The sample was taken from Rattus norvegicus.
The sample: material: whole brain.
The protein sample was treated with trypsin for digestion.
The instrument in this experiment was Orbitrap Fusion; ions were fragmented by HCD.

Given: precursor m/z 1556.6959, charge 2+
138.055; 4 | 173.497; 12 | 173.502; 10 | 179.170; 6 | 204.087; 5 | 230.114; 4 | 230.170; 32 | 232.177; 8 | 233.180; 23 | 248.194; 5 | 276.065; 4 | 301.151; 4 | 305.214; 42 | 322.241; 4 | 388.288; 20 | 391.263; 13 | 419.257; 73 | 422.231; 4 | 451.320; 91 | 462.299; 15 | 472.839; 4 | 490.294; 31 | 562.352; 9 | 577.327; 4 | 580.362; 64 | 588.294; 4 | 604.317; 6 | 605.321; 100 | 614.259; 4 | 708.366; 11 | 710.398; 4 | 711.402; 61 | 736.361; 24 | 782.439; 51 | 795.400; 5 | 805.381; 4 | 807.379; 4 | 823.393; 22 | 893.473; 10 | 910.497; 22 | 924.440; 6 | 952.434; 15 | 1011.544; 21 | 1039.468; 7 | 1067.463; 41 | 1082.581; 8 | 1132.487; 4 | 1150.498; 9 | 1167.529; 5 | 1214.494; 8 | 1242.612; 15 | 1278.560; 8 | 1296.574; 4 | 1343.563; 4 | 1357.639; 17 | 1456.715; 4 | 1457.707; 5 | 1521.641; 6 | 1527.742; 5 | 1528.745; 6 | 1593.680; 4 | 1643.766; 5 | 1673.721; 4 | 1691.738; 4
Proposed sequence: [TMTpro]-NADMSEDM[Oxidation]QQDAVDC[Carbamidomethyl]ATQAMEK[TMTpro]
How sure: 99%
Mass error: +0.7 ppm
Matched intensity: 82%
Cleavages seen: 19 of 21
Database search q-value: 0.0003
Taxon: Rattus norvegicus
Neutral mass: 3111.377 Da
Residues whose order the peaks leave open: Q9-D11
Interpreted peaks:
138.055; 4 = ? | 173.497; 12 = ? | 173.502; 10 = ? | 179.170; 6 = ? | 204.087; 5 = ? | 230.114; 4 = internal-TQ | 230.170; 32 = ? | 232.177; 8 = ? | 233.180; 23 = ? | 248.194; 5 = ? | 276.065; 4 = internal-DC[Carbamidomethyl] | 301.151; 4 = internal-ATQ | 305.214; 42 = whole tag | 322.241; 4 = ? | 388.288; 20 = ? | 391.263; 13 = a1 | 419.257; 73 = b1 | 422.231; 4 = ? | 451.320; 91 = y1 | 462.299; 15 = a2 | 472.839; 4 = ? | 490.294; 31 = b2 | 562.352; 9 = y2-H2O | 577.327; 4 = a3 | 580.362; 64 = y2 | 588.294; 4 = b3-NH3 | 604.317; 6 = ? | 605.321; 100 = b3 | 614.259; 4 = ? | 708.366; 11 = a4 | 710.398; 4 = ? | 711.402; 61 = y3 | 736.361; 24 = b4 | 782.439; 51 = y4 | 795.400; 5 = a5 | 805.381; 4 = b5-H2O | 807.379; 4 = ? | 823.393; 22 = b5 | 893.473; 10 = y5-NH3 | 910.497; 22 = y5 | 924.440; 6 = a6 | 952.434; 15 = b6 | 1011.544; 21 = y6 | 1039.468; 7 = a7 | 1067.463; 41 = b7 | 1082.581; 8 = y7 | 1132.487; 4 = ? | 1150.498; 9 = b8-CH4SO | 1167.529; 5 = ? | 1214.494; 8 = b8 | 1242.612; 15 = y8 | 1278.560; 8 = b9-CH4SO | 1296.574; 4 = ? | 1343.563; 4 = ? | 1357.639; 17 = y9 | 1456.715; 4 = y10 | 1457.707; 5 = y10 13C | 1521.641; 6 = b11-CH4SO | 1527.742; 5 = y11 | 1528.745; 6 = y11 13C | 1593.680; 4 = ? | 1643.766; 5 = ? | 1673.721; 4 = ? | 1691.738; 4 = b13-CH4SO